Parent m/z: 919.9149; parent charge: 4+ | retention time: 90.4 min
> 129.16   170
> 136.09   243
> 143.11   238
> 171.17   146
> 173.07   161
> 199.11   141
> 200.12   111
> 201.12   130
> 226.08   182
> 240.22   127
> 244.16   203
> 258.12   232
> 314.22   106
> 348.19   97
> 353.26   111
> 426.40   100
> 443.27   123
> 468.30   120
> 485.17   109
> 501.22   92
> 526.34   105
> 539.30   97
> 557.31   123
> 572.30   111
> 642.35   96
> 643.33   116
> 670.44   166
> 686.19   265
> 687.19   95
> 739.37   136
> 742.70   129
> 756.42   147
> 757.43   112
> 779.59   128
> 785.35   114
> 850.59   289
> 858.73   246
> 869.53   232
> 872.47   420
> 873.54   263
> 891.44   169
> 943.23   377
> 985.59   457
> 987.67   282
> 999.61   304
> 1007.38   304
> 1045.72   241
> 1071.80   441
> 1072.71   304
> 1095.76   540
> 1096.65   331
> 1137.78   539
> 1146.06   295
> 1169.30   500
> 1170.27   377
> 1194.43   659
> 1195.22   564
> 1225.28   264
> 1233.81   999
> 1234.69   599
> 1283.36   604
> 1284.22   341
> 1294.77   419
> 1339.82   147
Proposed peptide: ENPSEEAQNLVEFTDEEGYGRYLDLHDCYLK
Estimated confidence: highly likely
Mods: none
Mass error: -0.2 ppm
Matched intensity: 33%
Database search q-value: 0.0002
Protein: Splicing factor 3A subunit 3 (Sf3a3, Q9D554)
Protein's organism: Mus musculus
Neutral mass: 3675.630 Da
Residues the ladder does not order: E1-N2, P3-E5, A7-N9, T14-D15, G18-D24, L25-D27, C28-K31
Interpreted peaks: 1233.81 y20²⁺, 1283.36 y21²⁺, 1095.76 y18²⁺, 1169.30 y19²⁺, 999.61 b9, 987.67 y16²⁺, 686.19 b6, 858.73 y14²⁺, 136.09 imm Y, 244.16 b2, 226.08 b2-H2O, 129.16 y1-H2O, 891.44 y7, 1339.82 y22²⁺, 739.37 b7-H2O, 557.31 b5, 526.34 y4, 539.30 b5-H2O, 687.19 b6 M+1

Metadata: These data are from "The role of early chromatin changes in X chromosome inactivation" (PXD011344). The sample analysed here came from Mus musculus. Conditions of this sample: strain: TX1072 female embryonic stem cell line or derived clone; material: embryonic stem cell nuclear extract; extract: anti-FLAG immunoprecipitation, on-bead digest. The peptides come from proteins digested with trypsin. Peptides were fragmented with HCD and the spectra were recorded on Orbitrap Fusion. Expect fragment mass errors of up to 0.5 m/z.